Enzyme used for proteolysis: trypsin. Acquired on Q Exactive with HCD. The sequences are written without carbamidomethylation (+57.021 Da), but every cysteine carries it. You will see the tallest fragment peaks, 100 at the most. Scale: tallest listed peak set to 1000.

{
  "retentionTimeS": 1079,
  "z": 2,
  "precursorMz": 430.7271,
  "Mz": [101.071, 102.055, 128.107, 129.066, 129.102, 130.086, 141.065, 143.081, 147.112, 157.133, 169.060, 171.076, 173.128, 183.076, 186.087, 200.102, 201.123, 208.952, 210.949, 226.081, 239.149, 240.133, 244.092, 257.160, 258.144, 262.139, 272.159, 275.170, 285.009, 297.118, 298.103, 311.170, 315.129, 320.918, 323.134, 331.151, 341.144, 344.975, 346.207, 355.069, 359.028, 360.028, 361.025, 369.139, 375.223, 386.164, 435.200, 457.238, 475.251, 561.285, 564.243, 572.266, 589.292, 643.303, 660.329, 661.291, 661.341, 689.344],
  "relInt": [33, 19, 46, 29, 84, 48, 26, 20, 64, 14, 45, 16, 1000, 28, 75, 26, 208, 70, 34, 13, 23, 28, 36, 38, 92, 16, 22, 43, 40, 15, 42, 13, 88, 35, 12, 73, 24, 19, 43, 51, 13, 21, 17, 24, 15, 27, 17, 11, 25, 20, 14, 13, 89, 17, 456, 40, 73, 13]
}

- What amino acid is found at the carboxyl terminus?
  Lysine, K.

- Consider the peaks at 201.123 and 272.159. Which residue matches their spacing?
  The difference is 71.036, which corresponds to alanine (A), residue mass 71.037.

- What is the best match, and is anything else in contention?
  1. SLANEAQK	0.99

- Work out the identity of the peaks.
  {"y1": 147.112, "y2": 275.170, "y3": 346.207, "y4": 475.251, "y5": 589.292, "y6": 660.329, "b2": 201.123, "b3": 272.159, "y1-H2O": 129.102, "y1-NH3": 130.086, "y2-H2O": 257.160, "y2-NH3": 258.144, "y4-H2O": 457.238, "y5-NH3": 572.266, "y6-NH3": 643.303, "a2": 173.128, "AN internal": 186.087, "AQ internal": 200.102, "NE-H2O internal": 226.081, "NE internal": 244.092, "ANE-H2O internal": 297.118, "ANE internal": 315.129, "ANEA internal": 386.164, "Imm-Q": 101.071, "Imm-E": 102.055}

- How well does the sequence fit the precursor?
  The error is -0.3 ppm relative to the theoretical m/z of 430.7272.

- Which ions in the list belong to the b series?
  b2 and b3.

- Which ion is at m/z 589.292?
  The peak at m/z 589.292 is the ion y5, which here means the last 5 residues (NEAQK), charge 1+.